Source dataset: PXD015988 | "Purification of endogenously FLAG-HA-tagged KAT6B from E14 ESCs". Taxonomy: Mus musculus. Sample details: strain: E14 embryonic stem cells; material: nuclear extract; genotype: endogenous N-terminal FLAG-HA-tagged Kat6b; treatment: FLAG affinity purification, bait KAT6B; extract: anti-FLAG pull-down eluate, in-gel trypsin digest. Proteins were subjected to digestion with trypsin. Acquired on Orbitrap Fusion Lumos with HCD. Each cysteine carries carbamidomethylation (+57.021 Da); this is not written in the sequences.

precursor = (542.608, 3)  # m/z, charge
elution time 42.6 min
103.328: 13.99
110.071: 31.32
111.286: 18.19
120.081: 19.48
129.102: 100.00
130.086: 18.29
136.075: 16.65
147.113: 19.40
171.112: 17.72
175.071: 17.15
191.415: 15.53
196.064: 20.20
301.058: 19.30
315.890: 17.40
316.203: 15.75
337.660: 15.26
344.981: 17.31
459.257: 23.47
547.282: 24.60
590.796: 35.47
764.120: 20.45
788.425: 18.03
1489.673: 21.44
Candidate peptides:
* SSTAVSSFANSKPGSAK (prob. 0.90)
Modifications: none
Molecular formula: C68H112N20O26
Calculated mass: 1624.8057 Da
Matched intensity: 51%
Cleavages seen: 6 of 16
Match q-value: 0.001
Source protein: Cullin-4B (Cul4b, A2A432)
Residues: 236-252
Protein's organism: Mus musculus
Precursor neutral mass: 1624.802 Da
Residues the ladder does not order: T3-V5, S7-A9, N10-K12, P13-A16
Matched peaks:
y1	147.113
y5	459.257
y8	788.425
y11++	547.282
y12++	590.796
b2	175.071
y1-H2O	129.102
y1-NH3	130.086
F immonium	120.081